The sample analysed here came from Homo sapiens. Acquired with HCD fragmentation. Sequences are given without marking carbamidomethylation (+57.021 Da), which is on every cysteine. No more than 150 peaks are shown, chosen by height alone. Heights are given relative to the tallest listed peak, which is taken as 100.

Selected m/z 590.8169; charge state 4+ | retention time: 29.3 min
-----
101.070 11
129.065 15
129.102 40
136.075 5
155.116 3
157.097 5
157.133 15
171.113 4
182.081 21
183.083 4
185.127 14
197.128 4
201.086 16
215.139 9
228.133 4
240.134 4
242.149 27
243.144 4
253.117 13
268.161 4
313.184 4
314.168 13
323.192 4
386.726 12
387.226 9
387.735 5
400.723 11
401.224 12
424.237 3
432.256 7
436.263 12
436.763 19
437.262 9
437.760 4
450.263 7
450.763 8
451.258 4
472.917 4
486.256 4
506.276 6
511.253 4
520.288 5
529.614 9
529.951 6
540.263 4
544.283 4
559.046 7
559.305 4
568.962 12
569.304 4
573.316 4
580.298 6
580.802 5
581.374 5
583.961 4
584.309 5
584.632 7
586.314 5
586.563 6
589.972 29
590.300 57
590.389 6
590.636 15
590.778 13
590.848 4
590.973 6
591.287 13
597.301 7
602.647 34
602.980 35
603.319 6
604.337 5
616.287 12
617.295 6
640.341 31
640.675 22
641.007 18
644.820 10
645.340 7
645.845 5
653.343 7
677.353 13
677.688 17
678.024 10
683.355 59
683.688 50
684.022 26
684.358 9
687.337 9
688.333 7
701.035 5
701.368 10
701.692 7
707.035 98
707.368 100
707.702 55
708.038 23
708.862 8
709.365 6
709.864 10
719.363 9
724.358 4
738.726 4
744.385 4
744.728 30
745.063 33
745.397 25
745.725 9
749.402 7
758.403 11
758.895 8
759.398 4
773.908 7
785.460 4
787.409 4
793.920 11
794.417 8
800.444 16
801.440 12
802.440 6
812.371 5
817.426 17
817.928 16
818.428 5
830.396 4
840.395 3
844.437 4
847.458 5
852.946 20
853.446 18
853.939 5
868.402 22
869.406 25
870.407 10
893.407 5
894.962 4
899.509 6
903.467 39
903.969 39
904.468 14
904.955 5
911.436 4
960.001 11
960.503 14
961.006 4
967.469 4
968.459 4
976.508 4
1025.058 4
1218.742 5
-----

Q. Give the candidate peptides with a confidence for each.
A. GALAEITASKEGQKEKDTAGVTR, almost certain

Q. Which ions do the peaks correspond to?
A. y4 at 432.256, y6 at 604.337, y7 at 719.363, y8 at 847.458, y8²⁺ at 424.237, y9 at 976.508, y12²⁺ at 645.340, y13²⁺ at 709.864, y14²⁺ at 773.908, y15²⁺ at 817.426, y16²⁺ at 852.946, y16³⁺ at 568.962, y17²⁺ at 903.467, y17³⁺ at 602.647, y18²⁺ at 960.001, y18³⁺ at 640.341, y19³⁺ at 683.355, y20³⁺ at 707.035, y21³⁺ at 744.728, b2 at 129.065, b3 at 242.149, b4 at 313.184, y5-H2O²⁺ at 243.144, y10-NH3²⁺ at 544.283, y16-NH3²⁺ at 844.437, y17-NH3²⁺ at 894.962, a2 at 101.070, p-NH3⁴⁺ at 586.563, p³⁺ at 787.409, internal-GV-CO at 129.102, internal-GV at 157.097, internal-AL-CO at 157.133, internal-AL at 185.127, internal-IT-H2O at 197.128, internal-AE at 201.086, internal-IT at 215.139, internal-AGV at 228.133, internal-LAE at 314.168, y17³⁺ 13C at 602.980, y17³⁺ 13C2 at 603.319, y18³⁺ 13C at 640.675, y18³⁺ 13C2 at 641.007, y12²⁺ 13C at 645.845, y19³⁺ 13C at 683.688, y19³⁺ 13C2 at 684.022, y19³⁺ 13C3 at 684.358, y20³⁺ 13C at 707.368, y20³⁺ 13C2 at 707.702, y20³⁺ 13C3 at 708.038, y21³⁺ 13C at 745.063, y21³⁺ 13C2 at 745.397, y21³⁺ 13C3 at 745.725, y15²⁺ 13C at 817.928, y15²⁺ 13C2 at 818.428, y16²⁺ 13C at 853.446, y17²⁺ 13C at 903.969, y17²⁺ 13C2 at 904.468, y18²⁺ 13C at 960.503, y18²⁺ 13C2 at 961.006